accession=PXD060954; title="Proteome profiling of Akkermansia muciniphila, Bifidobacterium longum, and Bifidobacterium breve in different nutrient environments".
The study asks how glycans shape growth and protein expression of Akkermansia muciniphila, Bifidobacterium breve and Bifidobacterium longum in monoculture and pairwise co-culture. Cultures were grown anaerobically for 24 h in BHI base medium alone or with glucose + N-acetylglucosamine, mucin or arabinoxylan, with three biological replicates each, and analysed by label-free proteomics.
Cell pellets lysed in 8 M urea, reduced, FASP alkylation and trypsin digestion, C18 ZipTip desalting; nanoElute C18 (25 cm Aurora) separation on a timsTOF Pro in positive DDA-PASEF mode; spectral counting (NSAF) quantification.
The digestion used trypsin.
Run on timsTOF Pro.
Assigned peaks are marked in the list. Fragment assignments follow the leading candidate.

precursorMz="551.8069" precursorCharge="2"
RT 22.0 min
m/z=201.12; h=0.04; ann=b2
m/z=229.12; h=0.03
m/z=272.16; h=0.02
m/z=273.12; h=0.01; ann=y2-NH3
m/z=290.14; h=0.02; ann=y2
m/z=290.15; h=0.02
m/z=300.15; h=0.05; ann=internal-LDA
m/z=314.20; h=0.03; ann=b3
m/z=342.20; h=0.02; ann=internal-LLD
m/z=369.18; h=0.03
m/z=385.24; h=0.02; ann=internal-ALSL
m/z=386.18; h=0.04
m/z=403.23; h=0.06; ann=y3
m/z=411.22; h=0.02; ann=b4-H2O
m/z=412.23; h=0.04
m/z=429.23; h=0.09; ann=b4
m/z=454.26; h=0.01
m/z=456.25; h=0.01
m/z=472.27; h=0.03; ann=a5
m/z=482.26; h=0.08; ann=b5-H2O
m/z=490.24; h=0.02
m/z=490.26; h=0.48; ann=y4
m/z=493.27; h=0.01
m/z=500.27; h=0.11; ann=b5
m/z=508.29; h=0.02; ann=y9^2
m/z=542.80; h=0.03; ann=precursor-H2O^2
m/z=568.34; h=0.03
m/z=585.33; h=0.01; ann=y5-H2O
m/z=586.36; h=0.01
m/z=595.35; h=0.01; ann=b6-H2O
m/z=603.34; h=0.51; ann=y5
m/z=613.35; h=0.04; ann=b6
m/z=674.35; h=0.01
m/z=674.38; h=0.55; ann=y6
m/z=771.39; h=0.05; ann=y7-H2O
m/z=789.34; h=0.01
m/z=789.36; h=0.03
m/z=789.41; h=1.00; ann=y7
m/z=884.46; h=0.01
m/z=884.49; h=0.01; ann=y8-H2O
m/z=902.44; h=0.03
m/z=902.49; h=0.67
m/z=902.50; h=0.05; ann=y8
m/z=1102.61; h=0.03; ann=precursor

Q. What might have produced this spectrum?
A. SLLDALSLDR
P(correct): 0.99
Other candidates: nothing close

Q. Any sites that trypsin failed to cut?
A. It has none.

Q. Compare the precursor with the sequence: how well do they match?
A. Calc. m/z 551.8088, error -3.4 ppm.